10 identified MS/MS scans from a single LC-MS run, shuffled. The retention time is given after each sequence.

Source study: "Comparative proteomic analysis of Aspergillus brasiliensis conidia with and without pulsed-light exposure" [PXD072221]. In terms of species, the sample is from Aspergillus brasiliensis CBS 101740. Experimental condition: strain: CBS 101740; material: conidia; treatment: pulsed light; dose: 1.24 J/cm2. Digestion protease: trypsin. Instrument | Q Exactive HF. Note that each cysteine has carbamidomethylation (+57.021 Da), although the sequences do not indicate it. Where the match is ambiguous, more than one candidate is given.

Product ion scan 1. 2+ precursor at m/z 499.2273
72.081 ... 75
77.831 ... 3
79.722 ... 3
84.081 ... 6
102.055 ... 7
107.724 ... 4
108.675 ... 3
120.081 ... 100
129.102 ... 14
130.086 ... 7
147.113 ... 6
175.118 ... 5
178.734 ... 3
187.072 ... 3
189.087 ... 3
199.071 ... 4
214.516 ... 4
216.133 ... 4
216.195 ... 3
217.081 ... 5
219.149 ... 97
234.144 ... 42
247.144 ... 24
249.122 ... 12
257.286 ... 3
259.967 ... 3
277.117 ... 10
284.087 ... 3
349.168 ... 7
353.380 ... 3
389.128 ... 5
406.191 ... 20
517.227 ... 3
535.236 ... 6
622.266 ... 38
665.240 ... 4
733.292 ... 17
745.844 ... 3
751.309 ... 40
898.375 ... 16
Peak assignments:
ion	m/z
y1 +K	147.113
y2 +S	234.144
y3 +D	349.168
y4 +G	406.191
y5 +E	535.236
y6 +S	622.266
y7 +E	751.309
y8 +F	898.375
b2 +VF	247.144
y1-H2O	129.102
y1-NH3	130.086
y2-H2O	216.133
y5-H2O	517.227
y7-H2O	733.292
a2	219.149
int. EG	187.072
int. ES-CO	189.087
int. ES-H2O	199.071
int. ES	217.081
int. FE-CO	249.122
int. FE	277.117
int. SEGD	389.128
imm. V	72.081
imm. K-NH3	84.081
imm. E	102.055
imm. F	120.081
Candidates:
#1 VFESEGDSK | 0.99
Eluted at 9.4 min

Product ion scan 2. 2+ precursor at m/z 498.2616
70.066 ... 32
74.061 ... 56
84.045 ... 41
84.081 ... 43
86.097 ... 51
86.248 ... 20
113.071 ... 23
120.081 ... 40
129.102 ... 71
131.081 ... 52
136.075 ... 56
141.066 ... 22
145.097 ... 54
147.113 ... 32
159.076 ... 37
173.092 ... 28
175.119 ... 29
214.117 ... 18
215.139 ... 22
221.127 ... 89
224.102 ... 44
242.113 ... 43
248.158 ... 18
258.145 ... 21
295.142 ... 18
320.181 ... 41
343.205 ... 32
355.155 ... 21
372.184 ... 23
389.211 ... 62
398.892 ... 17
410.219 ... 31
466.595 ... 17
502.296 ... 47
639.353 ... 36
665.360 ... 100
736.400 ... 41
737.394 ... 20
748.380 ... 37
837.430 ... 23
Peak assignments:
ion	m/z
y1 +K	147.113
y3 +NQ	389.211
y4 +L	502.296
y5 +Y	665.360
y6 +A	736.400
y7 +T	837.430
b2 +GT	159.076
y1-H2O	129.102
y2-NH3	258.145
y3-NH3	372.184
y7-H2O^2	410.219
b2-H2O	141.066
b3-H2O	242.113
a2	131.081
int. TA-CO	145.097
int. TA	173.092
imm. T	74.061
imm. Q-NH3	84.045
imm. K-NH3	84.081
imm. L/I	86.097
imm. Y	136.075
Candidates:
#1 GTTAYLNQK | 0.99
Eluted at 14.4 min

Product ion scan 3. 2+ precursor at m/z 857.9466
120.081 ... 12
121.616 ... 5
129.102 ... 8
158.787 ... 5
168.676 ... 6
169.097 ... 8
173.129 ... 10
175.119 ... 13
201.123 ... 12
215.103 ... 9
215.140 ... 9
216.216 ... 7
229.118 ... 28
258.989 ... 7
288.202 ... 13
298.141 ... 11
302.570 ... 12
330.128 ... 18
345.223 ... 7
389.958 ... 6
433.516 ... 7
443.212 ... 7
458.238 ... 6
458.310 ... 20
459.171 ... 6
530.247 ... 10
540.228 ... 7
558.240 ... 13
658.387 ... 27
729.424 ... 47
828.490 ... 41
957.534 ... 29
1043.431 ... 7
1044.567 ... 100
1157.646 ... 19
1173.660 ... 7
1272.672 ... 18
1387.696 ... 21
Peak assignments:
ion	m/z
y1 +R	175.119
y2 +I	288.202
y3 +G	345.223
y4 +L	458.310
y6 +AE	658.387
y7 +A	729.424
y8 +V	828.490
y9 +E	957.534
y10 +S	1044.567
y11 +L	1157.646
y12 +D	1272.672
y13 +D	1387.696
b2 +ID	229.118
b4 +VD	443.212
b5 +D	558.240
b5-H2O	540.228
a2	201.123
a5	530.247
int. DV	215.103
int. DVD	330.128
Candidates:
#1 IDVDDLSEVAAELGIR | 0.99
Eluted at 87.6 min

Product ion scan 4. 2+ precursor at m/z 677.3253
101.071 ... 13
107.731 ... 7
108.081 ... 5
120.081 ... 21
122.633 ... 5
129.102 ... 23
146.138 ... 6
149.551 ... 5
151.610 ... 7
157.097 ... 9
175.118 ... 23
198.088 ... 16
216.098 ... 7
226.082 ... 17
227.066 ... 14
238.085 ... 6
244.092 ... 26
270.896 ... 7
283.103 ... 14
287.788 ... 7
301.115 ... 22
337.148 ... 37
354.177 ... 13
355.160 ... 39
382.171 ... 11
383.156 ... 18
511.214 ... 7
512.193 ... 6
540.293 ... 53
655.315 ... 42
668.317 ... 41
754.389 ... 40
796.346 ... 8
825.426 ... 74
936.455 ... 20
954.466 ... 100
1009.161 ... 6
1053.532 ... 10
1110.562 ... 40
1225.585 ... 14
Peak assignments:
ion	m/z
y1 +R	175.118
y4 +FFA	540.293
y5 +D	655.315
y6 +V	754.389
y7 +A	825.426
y8 +E	954.466
y9 +V	1053.532
y10 +G	1110.562
y11 +D	1225.585
b2 +QD	244.092
b3 +G	301.115
y8-H2O	936.455
b2-H2O	226.082
b2-NH3	227.066
b3-H2O	283.103
b4-H2O	382.171
b4-NH3	383.156
b5-H2O	511.214
b5-NH3	512.193
b8-H2O	796.346
a1	101.071
a2	216.098
precursor-H2O^2	668.317
int. GV-CO	129.102
int. GV	157.097
imm. F	120.081
Candidates:
#1 QDGVEAVDFFAR | 0.99
Eluted at 67.1 min

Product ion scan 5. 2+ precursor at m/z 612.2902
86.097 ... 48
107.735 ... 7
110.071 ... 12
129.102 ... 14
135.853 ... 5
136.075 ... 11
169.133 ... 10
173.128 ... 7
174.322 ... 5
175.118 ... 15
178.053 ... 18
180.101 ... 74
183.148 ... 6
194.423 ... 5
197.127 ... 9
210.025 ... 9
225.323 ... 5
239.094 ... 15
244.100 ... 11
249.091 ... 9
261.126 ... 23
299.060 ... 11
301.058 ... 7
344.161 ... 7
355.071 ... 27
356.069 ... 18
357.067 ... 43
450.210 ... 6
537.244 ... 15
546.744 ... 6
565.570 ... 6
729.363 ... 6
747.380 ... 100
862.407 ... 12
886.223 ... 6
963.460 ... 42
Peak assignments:
ion	m/z
y1 +R	175.118
y4 +GMS	450.210
y5 +S	537.244
y7 +PI	747.380
y8 +D	862.407
y9 +T	963.460
b2 +IM(+15.99)	261.126
y7-H2O	729.363
y10-H2O^2	546.744
b2-CH4SO	197.127
b3-H2O	344.161
int. M(+15.99)T	249.091
imm. L/I	86.097
Candidates:
#1 IM(+15.99)TDPISGMSR | 0.99
Eluted at 35.4 min

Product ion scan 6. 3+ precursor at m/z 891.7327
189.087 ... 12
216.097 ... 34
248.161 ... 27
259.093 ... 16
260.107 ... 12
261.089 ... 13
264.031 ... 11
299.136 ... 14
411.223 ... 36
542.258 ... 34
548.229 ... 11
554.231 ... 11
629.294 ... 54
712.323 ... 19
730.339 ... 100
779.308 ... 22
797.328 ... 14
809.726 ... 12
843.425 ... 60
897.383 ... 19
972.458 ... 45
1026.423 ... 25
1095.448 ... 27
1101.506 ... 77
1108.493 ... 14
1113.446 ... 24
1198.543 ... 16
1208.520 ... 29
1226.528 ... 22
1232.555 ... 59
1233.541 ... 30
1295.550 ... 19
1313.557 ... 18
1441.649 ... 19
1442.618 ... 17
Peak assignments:
ion	m/z
y2 +TK	248.161
y3 +Y	411.223
y4 +M	542.258
y5 +S	629.294
y6 +T	730.339
y7 +I	843.425
y8 +E	972.458
y9 +E	1101.506
y10 +M	1232.555
b2 +ST	189.087
b8	897.383
b9 +E	1026.423
b10 +S	1113.446
b11 +L	1226.528
b12 +S	1313.557
b13 +Q	1441.649
y6-H2O	712.323
b3-H2O	299.136
b10-H2O	1095.448
b10-H2O^2	548.229
b11-H2O	1208.520
b12-H2O	1295.550
a11	1198.543
int. SQ	216.097
int. EE	259.093
int. QM	260.107
int. ME	261.089
Candidates:
#1 STQGWAHEESLSQMEEITSMYTK | 0.99
Eluted at 69.0 min

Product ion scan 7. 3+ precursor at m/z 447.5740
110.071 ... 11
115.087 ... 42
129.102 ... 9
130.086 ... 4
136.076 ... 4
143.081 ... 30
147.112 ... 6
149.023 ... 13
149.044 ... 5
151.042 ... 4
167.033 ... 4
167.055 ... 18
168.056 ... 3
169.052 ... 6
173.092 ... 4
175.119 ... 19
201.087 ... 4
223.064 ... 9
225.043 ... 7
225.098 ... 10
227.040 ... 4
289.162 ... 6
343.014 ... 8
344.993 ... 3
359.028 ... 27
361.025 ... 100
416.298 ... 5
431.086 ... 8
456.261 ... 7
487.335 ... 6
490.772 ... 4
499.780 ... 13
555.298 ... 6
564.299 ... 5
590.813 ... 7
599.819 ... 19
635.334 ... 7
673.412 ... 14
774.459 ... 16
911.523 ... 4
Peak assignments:
ion	m/z
y1 +R	175.119
y3 +LK	416.298
y4 +A	487.335
y5 +W	673.412
y6 +T	774.459
y7 +H	911.523
y7^2	456.261
y8^2 +S	499.780
y9^2 +E	564.299
y10^2 +A	599.819
y11^2 +A	635.334
b2 +AA	143.081
y8-H2O^2	490.772
y9-H2O^2	555.298
y10-H2O^2	590.813
a2	115.087
int. AE-CO	173.092
int. AE	201.087
int. SH	225.098
imm. H	110.071
Candidates:
#1 AAAESHTWALKR | 0.99
Eluted at 13.1 min

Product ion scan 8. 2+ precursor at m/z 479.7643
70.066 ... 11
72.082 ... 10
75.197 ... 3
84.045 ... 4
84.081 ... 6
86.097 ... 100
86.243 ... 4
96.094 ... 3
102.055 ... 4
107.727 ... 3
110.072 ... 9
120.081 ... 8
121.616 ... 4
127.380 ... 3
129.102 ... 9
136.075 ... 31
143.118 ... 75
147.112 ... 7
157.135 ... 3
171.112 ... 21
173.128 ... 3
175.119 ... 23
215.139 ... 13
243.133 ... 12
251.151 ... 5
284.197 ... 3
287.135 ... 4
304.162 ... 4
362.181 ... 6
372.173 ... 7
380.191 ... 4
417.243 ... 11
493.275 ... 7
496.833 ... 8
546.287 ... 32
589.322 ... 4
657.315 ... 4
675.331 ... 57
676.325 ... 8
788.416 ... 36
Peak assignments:
ion	m/z
y1 +R	175.119
y2 +E	304.162
y3 +I	417.243
y4 +E	546.287
y5 +E	675.331
y6 +I	788.416
b2 +GI	171.112
b3 +I	284.197
y2-NH3	287.135
y5-H2O	657.315
a2	143.118
int. IE-CO	215.139
int. IE	243.133
imm. E-H2O	84.045
imm. L/I	86.097
imm. E	102.055
Candidates:
#1 GIIEEIER | 0.99
Eluted at 47.4 min

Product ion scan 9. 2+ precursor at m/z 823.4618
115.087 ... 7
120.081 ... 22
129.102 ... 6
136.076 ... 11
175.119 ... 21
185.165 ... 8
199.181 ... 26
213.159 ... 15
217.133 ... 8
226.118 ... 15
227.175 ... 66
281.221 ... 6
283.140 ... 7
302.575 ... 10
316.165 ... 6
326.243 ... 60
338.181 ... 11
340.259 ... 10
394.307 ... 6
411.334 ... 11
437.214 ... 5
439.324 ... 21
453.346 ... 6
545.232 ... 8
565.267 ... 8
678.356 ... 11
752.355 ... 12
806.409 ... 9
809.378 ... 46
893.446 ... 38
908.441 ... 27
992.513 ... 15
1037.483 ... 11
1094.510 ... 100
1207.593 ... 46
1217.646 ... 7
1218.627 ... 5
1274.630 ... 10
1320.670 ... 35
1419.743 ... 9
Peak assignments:
ion	m/z
y1 +R	175.119
y2 +Y	338.181
y6	752.355
y7 +G	809.378
y8 +V	908.441
y9 +E	1037.483
y10 +G	1094.510
y11 +L	1207.593
y12 +L	1320.670
y13 +V	1419.743
b2 +IL	227.175
b3 +V	326.243
b4 +L	439.324
a2	199.181
a4	411.334
int. LV-CO	185.165
int. LV	213.159
imm. Y	136.076
Candidates:
#1 ILVLLGEVGGVEEYR | 0.99
Apparently also in the isolation window: VGDPFANDTFQGPQVSQLQFDR, 3+, precursor 822.73. Ions: y3 437.214, y4 565.267, y5 678.356, y6 806.409, y7 893.446, y8 992.513
Eluted at 78.4 min

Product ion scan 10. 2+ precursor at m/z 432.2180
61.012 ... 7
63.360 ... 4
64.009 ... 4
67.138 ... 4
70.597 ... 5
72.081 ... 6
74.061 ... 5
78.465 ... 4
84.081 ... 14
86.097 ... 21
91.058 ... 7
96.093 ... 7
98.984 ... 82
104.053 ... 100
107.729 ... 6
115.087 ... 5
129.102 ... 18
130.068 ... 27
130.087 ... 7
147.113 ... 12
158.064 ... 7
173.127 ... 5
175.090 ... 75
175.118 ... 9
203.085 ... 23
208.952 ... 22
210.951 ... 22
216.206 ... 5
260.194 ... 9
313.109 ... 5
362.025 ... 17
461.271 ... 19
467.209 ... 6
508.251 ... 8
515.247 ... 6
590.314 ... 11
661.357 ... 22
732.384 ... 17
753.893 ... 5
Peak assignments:
ion	m/z
y1 +K	147.113
y2 +L	260.194
y4 +SN	461.271
y5 +E	590.314
y6 +A	661.357
y7 +A	732.384
b2 +MA	203.085
y1-H2O	129.102
y1-NH3	130.087
a2	175.090
imm. K-NH3	84.081
imm. L/I	86.097
imm. M	104.053
Candidates:
#1 MAAESNLK | 0.99
Eluted at 8.9 min